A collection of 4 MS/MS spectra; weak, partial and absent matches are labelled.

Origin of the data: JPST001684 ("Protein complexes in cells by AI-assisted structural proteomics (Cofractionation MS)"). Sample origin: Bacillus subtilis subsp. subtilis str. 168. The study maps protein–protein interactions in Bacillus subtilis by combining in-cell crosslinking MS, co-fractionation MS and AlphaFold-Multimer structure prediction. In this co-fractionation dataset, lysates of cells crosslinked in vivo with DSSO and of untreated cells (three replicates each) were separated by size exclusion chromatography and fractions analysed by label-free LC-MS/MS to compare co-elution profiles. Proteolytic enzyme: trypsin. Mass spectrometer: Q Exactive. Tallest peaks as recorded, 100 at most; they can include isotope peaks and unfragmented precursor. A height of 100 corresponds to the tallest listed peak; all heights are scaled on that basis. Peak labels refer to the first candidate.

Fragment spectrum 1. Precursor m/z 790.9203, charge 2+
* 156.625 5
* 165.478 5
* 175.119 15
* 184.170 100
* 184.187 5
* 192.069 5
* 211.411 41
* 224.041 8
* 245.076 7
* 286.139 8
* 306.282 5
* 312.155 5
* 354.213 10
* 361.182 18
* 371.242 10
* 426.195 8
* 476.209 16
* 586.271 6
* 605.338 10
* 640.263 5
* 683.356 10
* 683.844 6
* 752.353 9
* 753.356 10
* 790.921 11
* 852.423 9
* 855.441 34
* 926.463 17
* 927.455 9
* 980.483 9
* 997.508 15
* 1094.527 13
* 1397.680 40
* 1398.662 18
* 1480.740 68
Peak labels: no ion series assigned
ID: no confident match
Neutral mass: 1579.826 Da

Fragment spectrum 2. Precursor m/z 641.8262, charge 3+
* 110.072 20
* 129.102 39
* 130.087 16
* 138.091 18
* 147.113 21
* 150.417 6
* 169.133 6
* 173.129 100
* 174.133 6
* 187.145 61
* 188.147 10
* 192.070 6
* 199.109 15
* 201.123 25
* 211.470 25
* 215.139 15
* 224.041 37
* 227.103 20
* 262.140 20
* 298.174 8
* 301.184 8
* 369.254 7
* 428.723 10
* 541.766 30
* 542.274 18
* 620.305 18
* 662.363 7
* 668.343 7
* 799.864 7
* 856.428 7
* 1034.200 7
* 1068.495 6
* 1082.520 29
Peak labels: no ion series assigned
ID: unidentified
Neutral mass: 1922.457 Da

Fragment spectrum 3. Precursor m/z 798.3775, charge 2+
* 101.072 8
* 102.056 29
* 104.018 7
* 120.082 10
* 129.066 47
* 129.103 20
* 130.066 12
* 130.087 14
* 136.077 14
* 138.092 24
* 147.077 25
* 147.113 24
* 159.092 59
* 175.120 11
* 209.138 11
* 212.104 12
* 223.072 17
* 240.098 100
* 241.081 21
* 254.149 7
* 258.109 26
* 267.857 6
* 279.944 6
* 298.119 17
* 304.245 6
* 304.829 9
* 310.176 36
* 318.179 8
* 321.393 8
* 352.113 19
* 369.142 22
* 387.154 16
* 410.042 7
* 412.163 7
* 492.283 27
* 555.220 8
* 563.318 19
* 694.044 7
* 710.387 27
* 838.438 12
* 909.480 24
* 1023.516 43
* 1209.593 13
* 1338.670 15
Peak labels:
- y1, 147.113
- y10, 1209.593
- y11, 1338.670
- b2, 258.109
- b3, 387.154
- y1-H2O, 129.103
- y1-NH3, 130.087
- b2-H2O, 240.098
- b2-NH3, 241.081
- b3-H2O, 369.142
- a1, 102.056
- imm(Q), 101.072
- imm(F), 120.082
ID: EQEMGEKFREANK
Probability: 70%
Neutral mass: 1594.740 Da

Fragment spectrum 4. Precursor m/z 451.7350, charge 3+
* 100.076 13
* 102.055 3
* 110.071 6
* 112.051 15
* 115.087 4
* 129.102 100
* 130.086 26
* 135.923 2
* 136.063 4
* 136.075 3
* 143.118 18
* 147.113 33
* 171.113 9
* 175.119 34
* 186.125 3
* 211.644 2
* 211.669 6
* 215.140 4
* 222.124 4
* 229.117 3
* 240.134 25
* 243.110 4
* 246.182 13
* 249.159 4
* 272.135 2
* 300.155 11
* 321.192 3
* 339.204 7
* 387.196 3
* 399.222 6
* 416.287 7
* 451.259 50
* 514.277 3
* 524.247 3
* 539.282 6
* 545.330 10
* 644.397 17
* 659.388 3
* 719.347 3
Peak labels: no ion series assigned
ID: unidentified
Neutral mass: 1352.183 Da